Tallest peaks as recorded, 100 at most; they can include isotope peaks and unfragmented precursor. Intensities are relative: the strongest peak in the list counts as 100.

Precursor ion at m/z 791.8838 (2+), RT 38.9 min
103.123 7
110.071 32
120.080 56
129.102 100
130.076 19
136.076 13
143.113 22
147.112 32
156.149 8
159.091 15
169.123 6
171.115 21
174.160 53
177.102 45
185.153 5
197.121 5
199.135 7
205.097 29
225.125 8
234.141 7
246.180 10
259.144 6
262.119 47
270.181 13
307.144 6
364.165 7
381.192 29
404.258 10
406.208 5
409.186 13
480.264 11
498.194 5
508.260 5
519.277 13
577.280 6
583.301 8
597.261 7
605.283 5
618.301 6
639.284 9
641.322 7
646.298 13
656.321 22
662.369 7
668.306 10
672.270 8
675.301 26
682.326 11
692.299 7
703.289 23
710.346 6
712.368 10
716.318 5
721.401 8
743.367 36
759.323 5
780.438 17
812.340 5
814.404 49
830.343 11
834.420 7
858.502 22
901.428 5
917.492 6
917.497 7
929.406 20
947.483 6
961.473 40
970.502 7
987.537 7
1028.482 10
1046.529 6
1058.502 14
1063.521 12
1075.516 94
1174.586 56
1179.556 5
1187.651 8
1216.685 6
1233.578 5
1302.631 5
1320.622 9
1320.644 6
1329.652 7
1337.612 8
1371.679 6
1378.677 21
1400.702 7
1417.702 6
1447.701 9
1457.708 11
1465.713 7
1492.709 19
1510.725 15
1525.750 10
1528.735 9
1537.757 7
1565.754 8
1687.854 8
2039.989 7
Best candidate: GFGFVNFASHDSAVK
Confidence: 99%
Next best: none
PTMs: none
Cleavages seen: 11 of 14
Residues whose order the peaks leave open: S9-H10, D11-A13
Assigned peaks: 147.11 y1; 246.18 y2; 519.28 y5; 743.37 y7; 814.40 y8; 961.47 y9; 1075.52 y10; 1174.59 y11; 1378.68 y13; 1525.75 y14; 205.10 b2; 262.12 b3; 409.19 b4; 508.26 b5; 129.10 y1-H2O; 1058.50 y10-NH3; 177.10 a2; 381.19 a4; 480.26 a5; 110.07 imm H; 120.08 imm F

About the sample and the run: Digest: trypsin.